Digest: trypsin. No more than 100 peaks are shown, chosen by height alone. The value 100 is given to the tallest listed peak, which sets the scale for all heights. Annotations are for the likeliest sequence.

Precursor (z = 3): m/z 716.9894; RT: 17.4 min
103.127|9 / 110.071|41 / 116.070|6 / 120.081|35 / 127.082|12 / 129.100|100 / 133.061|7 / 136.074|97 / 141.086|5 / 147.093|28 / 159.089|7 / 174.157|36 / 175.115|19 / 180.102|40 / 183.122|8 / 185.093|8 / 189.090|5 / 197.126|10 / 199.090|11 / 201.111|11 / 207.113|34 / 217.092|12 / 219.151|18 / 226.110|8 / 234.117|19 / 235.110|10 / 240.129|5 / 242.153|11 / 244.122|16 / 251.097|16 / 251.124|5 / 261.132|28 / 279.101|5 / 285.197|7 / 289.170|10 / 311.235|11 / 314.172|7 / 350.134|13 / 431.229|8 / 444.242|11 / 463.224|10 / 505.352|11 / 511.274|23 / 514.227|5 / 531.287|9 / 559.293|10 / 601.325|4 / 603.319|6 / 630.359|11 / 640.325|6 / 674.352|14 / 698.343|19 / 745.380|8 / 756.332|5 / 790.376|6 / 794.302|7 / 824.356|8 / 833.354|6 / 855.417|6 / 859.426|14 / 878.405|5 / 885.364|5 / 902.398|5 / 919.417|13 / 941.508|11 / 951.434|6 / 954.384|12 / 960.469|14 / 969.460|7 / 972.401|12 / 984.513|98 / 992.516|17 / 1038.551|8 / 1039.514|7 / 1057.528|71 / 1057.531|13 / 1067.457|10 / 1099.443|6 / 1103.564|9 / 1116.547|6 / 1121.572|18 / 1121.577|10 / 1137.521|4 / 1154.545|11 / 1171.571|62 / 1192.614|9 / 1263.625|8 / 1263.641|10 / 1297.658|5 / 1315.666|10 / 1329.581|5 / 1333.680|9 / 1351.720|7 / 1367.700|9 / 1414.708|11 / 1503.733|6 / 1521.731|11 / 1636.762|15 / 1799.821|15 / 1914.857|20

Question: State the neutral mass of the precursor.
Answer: Neutral mass = 3 × (m/z − 1.00728) = 2147.946 Da.

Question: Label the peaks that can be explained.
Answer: Imm-H at 110.07 | Imm-Y at 136.07 | a2 at 207.11 | b2 at 235.11 | internal VAA at 242.15 | b3 at 350.13 | y8 2+ at 444.24 | y5 at 603.32 | y6 at 674.35 | y9 at 984.51 | y10-H2O at 1103.56 | y10 at 1121.57 | y11 at 1192.61 | y12 at 1263.64 | y14-H2O at 1503.73 | y14 at 1521.73 | y15 at 1636.76 | y16 at 1799.82 | y17 at 1914.86

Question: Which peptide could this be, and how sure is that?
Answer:
- YADYDEEAAHPNVAAEVER 99%
Apparently also in the isolation window: IM(ox)NPTNDVLENR (2+, m/z 716.35): y4 at 531.29 | y5 at 630.36 | y7 at 859.43 | y9 at 1057.53 | y10 at 1171.57